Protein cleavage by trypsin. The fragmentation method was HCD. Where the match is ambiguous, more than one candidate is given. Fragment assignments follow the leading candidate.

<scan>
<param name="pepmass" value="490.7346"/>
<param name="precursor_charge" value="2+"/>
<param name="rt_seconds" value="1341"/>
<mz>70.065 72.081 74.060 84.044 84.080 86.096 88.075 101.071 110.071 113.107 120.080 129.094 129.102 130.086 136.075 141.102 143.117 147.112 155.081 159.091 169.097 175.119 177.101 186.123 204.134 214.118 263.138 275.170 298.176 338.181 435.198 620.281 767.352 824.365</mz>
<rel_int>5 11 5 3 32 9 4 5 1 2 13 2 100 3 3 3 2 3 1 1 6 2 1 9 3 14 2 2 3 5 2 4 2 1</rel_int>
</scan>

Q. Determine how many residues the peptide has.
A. Number of residues: 9.

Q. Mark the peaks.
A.
72.08	imm(V)
84.04	imm(Q-NH3)
84.08	imm(K-NH3)
101.07	imm(Q)
120.08	imm(F)
129.10	a1
130.09	y1-NH3
147.11	y1
186.12	a2
204.13	y2
214.12	b2
275.17	y3
435.20	y4
620.28	y6
767.35	y7
824.37	y8

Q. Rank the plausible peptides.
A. [+57.0215]-VGFGQC[+57.0215]AGK (90%)

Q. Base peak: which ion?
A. m/z: 129.102 | Ion: a1 | Description: the first residue (V), charge 1+, minus CO